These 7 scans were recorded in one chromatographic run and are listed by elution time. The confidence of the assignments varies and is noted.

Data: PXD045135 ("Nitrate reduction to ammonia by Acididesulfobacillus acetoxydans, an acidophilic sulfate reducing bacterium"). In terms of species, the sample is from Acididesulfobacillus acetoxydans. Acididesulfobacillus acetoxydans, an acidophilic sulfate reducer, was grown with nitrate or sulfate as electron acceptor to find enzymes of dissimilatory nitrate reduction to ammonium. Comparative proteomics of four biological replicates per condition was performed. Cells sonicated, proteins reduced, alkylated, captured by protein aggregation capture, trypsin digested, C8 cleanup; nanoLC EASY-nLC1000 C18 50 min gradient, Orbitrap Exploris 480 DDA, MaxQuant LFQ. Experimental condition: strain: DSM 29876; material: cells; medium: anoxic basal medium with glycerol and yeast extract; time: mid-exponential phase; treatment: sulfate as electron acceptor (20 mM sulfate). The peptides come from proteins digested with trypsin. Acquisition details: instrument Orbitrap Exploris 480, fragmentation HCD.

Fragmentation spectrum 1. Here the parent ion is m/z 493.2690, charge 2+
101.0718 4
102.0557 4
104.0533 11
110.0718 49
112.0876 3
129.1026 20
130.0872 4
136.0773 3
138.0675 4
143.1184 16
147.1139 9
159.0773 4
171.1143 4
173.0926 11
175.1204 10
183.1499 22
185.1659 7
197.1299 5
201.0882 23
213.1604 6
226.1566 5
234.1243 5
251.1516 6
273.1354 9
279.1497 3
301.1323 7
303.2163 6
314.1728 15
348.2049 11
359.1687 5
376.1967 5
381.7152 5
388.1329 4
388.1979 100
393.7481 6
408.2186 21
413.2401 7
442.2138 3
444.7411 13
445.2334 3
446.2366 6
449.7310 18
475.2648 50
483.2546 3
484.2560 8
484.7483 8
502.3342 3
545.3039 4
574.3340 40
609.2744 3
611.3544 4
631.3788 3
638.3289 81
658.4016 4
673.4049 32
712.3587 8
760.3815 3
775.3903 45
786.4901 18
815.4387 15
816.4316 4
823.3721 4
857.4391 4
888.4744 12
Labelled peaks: y(1) at 175.1204; y(3) at 376.1967; y(4) at 475.2648; y(5) at 638.3289; y(6) at 775.3903; y(6)^2 at 388.1979; y(7) at 888.4744; y(7)^2 at 444.7411; b(3) at 348.2049; y(3)-NH3 at 359.1687; a(2) at 183.1499; internal LH at 251.1516; internal HY-CO at 273.1354; internal HY at 301.1323; Imm-H at 110.0718; Imm-R-NH3 at 112.0876; Imm-Y at 136.0773
Best candidate: PLHYVNSR, almost certain
Molecular formula: C44H68N14O12; Monoisotopic mass: 984.5141 Da; Precursor mass error: +9.5 ppm

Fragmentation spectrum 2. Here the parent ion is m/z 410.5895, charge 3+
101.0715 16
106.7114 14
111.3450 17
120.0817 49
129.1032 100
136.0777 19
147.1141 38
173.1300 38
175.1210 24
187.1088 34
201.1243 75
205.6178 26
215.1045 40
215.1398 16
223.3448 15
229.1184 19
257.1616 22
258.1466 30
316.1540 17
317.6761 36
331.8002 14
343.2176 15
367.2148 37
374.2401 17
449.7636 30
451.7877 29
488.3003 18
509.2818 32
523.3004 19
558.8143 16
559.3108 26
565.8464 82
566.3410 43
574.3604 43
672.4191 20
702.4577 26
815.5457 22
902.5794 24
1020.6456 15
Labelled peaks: y(1) at 147.1141; y(3) at 374.2401; y(5) at 574.3604; y(6) at 702.4577; y(7) at 815.5457; y(8) at 902.5794; y(8)^2 at 451.7877; y(10)^2 at 565.8464; b(2) at 215.1045; y(1)-H2O at 129.1032; y(2)-H2O at 257.1616; y(2)-NH3 at 258.1466; y(6)-NH3^2 at 343.2176; a(2) at 187.1088; internal DLS at 316.1540; Imm-Q at 101.0715
Best candidate: VDLSLKSLVQK, almost certain
Molecular formula: C55H100N14O17; Monoisotopic mass: 1228.7391 Da; Precursor mass error: +6.2 ppm

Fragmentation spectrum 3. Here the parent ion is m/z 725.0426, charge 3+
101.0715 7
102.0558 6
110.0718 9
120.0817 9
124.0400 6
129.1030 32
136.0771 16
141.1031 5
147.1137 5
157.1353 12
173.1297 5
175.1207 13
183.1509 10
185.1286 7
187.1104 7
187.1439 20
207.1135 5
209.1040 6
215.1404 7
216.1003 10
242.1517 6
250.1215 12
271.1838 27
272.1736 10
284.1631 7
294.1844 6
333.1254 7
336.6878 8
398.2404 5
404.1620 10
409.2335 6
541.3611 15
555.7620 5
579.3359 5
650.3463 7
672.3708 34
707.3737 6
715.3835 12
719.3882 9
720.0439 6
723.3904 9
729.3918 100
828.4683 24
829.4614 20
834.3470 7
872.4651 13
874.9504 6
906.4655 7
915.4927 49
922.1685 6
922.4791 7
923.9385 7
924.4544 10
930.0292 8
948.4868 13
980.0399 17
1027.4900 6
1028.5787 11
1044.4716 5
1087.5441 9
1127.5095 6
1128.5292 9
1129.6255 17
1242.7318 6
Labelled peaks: y(1) at 175.1207; y(6) at 672.3708; y(6)^2 at 336.6878; y(7) at 729.3918; y(8) at 828.4683; y(9) at 915.4927; y(10) at 1028.5787; y(11) at 1129.6255; b(3) at 333.1254; b(4) at 404.1620; b(9) at 834.3470; b(11) at 1044.4716; b(12)-H2O at 1127.5095; internal TGG at 216.1003; Imm-Q at 101.0715; Imm-E at 102.0558
Best candidate: GM[Oxidation]QATNTGGPITISVGPETLGR, highly likely
Molecular formula: C90H153N27O33S; Monoisotopic mass: 2172.0845 Da; Precursor mass error: +9.9 ppm

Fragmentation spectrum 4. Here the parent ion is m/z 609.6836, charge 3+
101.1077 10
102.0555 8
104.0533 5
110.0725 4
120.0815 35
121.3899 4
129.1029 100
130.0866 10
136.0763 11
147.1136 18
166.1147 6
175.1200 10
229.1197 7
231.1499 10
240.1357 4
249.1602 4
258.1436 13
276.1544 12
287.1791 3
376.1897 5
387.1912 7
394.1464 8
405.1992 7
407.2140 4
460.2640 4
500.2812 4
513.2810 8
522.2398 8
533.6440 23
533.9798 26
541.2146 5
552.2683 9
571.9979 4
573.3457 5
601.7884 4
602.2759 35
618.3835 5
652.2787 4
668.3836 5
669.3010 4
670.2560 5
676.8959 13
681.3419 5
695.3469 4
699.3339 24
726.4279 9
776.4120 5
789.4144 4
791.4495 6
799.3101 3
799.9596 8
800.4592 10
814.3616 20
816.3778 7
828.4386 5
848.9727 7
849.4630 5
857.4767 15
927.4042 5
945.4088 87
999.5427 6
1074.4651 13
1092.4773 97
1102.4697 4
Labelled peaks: y(1) at 175.1200; y(2)^2 at 166.1147; y(3) at 460.2640; y(4) at 573.3457; y(4)^2 at 287.1791; y(12)^2 at 676.8959; y(13)^2 at 726.4279; y(14)^2 at 799.9596; y(14)^3 at 533.6440; y(15)^2 at 857.4767; b(2) at 229.1197; b(3) at 376.1897; y(12)-NH3^2 at 668.3836; y(14)-NH3^2 at 791.4495; y(15)-NH3^2 at 848.9727; Imm-E at 102.0555; Imm-F at 120.0815; y(14)^3 13C at 533.9798; y(14)^2 13C at 800.4592
Best candidate: IDFVGGIRGLPELERR, almost certain
Molecular formula: C81H135N25O23; Monoisotopic mass: 1826.0163 Da; Precursor mass error: +6.9 ppm

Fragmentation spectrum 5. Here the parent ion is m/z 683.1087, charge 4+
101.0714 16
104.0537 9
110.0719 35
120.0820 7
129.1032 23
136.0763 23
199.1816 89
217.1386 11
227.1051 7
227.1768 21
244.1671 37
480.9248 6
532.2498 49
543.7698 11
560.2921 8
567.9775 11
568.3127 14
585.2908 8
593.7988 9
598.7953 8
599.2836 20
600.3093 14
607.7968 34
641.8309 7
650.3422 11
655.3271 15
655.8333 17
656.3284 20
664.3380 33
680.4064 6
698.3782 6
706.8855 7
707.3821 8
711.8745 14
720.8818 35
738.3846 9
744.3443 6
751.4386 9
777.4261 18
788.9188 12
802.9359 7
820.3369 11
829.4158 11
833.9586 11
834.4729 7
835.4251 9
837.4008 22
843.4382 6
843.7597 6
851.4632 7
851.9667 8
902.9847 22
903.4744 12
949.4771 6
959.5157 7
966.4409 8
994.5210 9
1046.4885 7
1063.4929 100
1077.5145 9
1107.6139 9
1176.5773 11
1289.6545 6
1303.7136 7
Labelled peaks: y(2) at 244.1671; y(5) at 560.2921; y(8) at 837.4008; y(9) at 966.4409; y(10) at 1063.4929; y(10)^2 at 532.2498; y(11) at 1176.5773; y(12) at 1289.6545; b(2) at 227.1768; b(12) at 1303.7136; b(13)^2 at 720.8818; b(13)^3 at 480.9248; b(14)^2 at 777.4261; b(15)^2 at 833.9586; b(23)^3 at 829.4158; y(1)-H2O at 129.1032; b(13)-H2O^2 at 711.8745; a(2) at 199.1816; internal PE at 227.1051; Imm-Q at 101.0714; Imm-M at 104.0537; Imm-H at 110.0719; Imm-Y at 136.0763
Best candidate: LIQGGETKEYLAHLIPEGGYNAMPK, highly likely
Molecular formula: C123H193N31O37S; Monoisotopic mass: 2728.3894 Da; Precursor mass error: +5.9 ppm

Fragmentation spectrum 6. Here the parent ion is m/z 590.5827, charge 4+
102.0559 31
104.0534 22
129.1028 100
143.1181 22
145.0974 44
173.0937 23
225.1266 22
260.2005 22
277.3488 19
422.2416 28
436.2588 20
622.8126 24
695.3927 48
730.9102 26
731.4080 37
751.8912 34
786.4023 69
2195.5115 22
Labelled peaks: y(2) at 260.2005; y(12)^2 at 695.3927; y(13)^2 at 730.9102; b(2) at 173.0937; b(7) at 786.4023; a(2) at 145.0974; Imm-E at 102.0559; y(13)^2 13C at 731.4080
Best candidate: TAEKLNELAGVLNQEVDKFKI, highly likely
Molecular formula: C105H175N27O34; Monoisotopic mass: 2358.2795 Da; Precursor mass error: +9.4 ppm

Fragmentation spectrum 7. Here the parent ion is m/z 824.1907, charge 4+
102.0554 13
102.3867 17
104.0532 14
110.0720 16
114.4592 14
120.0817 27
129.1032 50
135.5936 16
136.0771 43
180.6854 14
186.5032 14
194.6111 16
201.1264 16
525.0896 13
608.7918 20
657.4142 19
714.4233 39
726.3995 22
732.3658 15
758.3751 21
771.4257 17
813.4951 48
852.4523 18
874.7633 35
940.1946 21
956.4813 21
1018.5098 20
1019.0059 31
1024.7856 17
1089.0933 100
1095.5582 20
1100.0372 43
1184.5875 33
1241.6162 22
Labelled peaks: y(6) at 657.4142; y(7) at 714.4233; y(8) at 813.4951; b(6) at 732.3658; b(21)^2 at 1184.5875; y(1)-H2O at 129.1032; Imm-E at 102.0554; Imm-M at 104.0532; Imm-F at 120.0817; Imm-Y at 136.0771
Best candidate: M[Oxidation]EKVDIFQDIAERTGGDIYIGIVGPVRTGK, about even